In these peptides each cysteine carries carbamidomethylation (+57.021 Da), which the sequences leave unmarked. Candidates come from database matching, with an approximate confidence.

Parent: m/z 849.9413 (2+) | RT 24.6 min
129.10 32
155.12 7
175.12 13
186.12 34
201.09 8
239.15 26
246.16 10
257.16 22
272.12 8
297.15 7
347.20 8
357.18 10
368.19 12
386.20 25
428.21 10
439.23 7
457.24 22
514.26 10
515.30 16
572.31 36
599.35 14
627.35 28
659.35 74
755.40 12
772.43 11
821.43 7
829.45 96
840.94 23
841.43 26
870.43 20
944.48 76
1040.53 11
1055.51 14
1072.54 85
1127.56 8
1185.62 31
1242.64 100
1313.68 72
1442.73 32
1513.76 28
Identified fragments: 175.12 = y1+; 246.16 = y2+; 347.20 = y3+; 515.30 = y5+; 572.31 = y6+; 659.35 = y7+; 772.43 = y8+; 829.45 = y9+; 944.48 = y10+; 1072.54 = y11+; 1185.62 = y12+; 1242.64 = y13+; 1313.68 = y14+; 1442.73 = y15+; 1513.76 = y16+; 821.43 = y17++; 186.12 = b2+; 257.16 = b3+; 386.20 = b4+; 457.24 = b5+; 514.26 = b6+; 627.35 = b7+; 755.40 = b8+; 870.43 = b9+; 1040.53 = b11+; 1127.56 = b12+; 1055.51 = y11-NH3+; 239.15 = b3-H2O+; 368.19 = b4-H2O+; 439.23 = b5-H2O+; 599.35 = a7+; 840.94 = precursor-H2O++; 841.43 = precursor-NH3++; 201.09 = int. AE; 272.12 = int. AEA; 357.18 = int. LQD
Interpretation: GKAEAGLQDGISGPATAR [very high]
Error: -0.9 ppm; Explained intensity: 95%; Neutral mass: 1697.868 Da

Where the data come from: Experimental condition: run type: standard. Tandem mass spectra were obtained by HCD. The sample consists of synthetic peptides.